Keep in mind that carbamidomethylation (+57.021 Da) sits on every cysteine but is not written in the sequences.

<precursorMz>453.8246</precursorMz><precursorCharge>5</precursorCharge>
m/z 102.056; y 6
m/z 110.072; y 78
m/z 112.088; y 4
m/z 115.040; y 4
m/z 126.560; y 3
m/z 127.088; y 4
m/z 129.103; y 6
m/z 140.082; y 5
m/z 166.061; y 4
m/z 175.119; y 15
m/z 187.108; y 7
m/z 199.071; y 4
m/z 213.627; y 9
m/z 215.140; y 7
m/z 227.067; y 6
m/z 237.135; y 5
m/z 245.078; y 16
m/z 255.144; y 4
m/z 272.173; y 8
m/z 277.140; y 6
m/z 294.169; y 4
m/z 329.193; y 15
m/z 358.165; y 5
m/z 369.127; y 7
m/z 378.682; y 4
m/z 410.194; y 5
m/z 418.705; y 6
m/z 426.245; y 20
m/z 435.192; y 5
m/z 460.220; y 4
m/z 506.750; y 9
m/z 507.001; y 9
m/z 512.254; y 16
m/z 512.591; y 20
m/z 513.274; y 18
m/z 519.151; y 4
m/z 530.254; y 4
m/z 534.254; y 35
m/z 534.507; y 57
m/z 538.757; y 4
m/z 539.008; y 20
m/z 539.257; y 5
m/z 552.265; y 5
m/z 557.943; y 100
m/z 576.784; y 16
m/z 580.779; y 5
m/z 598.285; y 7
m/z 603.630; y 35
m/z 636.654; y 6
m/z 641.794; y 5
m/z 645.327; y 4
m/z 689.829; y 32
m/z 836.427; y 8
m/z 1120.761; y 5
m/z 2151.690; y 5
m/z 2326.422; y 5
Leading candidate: LEDVHHRPECRPPESPGPR [almost certain, 99%]
Formula: C95H149N33O30S
Calculated monoisotopic mass: 2264.0869 Da
Mass error: -0.1 ppm
Bond coverage: 12 of 18
Protein: FYVE, RhoGEF and PH domain-containing protein 2 (FGD2, Q7Z6J4)
Residues: 34-52
Organism: Homo sapiens
Assignments: imm(E) at 102.056 | imm(H) at 110.072 | imm(R-NH3) at 112.088 | y1 at 175.119 | y4^2 at 213.627 | a2 at 215.140 | int ED-H2O at 227.067 | int VH at 237.135 | int ED at 245.078 | y2-NH3 at 255.144 | y2 at 272.173 | int HR at 294.169 | y3 at 329.193 | b3 at 358.165 | y4 at 426.245 | y12^3 at 460.220 | y13^3 at 512.254 | y13^3 M+1 at 512.591 | y5 at 513.274 | y14^3 at 557.943 | y10^2 at 576.784 | y15^3 at 603.630 | y16^3 at 636.654 | y12^2 at 689.829 | y8 at 836.427

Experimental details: Sample source (organism): Homo sapiens. The sample: material: peripheral blood mononuclear cells; treatment: inflammatory stimulation; extract: cytoplasmic protein fraction; method: Q Exactive, shotgun LC-MS/MS. The proteins underwent trypsin digestion. Ion dissociation was performed by HCD.